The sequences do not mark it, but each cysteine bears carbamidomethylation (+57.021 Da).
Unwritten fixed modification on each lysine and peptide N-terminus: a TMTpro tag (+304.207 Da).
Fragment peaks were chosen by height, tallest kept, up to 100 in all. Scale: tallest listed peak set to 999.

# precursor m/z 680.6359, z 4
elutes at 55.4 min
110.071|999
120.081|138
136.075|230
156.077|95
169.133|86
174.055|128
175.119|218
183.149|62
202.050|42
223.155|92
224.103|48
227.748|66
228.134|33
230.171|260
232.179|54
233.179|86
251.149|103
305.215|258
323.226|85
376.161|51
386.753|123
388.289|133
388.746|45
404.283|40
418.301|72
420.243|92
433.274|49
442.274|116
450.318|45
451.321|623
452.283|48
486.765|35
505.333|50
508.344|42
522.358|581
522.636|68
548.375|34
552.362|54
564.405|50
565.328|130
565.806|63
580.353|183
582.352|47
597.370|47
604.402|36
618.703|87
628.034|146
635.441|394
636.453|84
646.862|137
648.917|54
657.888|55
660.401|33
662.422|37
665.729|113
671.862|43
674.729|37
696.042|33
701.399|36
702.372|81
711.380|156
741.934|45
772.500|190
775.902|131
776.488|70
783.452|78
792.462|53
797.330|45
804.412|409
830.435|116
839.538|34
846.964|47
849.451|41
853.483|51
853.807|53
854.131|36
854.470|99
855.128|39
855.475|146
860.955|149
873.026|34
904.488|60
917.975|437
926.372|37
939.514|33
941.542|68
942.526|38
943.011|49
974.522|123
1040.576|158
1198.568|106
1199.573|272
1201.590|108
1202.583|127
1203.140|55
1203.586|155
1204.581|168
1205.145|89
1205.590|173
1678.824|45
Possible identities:
#1 DYNKYEEGINIHLAK	near certain
Modified residues: only the fixed ones
Elemental formula: C105[13C]21H198N24[15N]6O35
Theoretical neutral mass: 2718.5163 Da
Mass error: -0.6 ppm
Bond coverage: 12 of 14
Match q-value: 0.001
Protein match: Cleavage stimulation factor subunit 3 (CSTF3, Q12996)
Protein's organism: Homo sapiens
Precursor neutral mass: 2718.514 Da
Residues the ladder does not order: Y2-K4
Ion assignments: 110.07: H immonium | 136.08: Y immonium | 223.16: internal IH-CO | 228.13: internal IN | 251.15: internal IH | 305.22: tag ion | 386.75: y4 2+ | 420.24: b1 | 451.32: y1 | 505.33: y2-NH3 | 522.36: y2 | 565.33: b4 2+ | 635.44: y3 | 646.86: b5 2+ | 702.37: b6-H2O 2+ | 711.38: b6 2+ | 772.50: y4 | 775.90: b7 2+ | 804.41: b8 2+ | 860.96: b9 2+ | 917.98: b10 2+ | 974.52: b11 2+

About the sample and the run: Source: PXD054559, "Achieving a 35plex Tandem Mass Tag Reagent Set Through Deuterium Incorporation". Sample from Homo sapiens. The sample: material: cells. Digestion protease: trypsin. Fragmentation: HCD.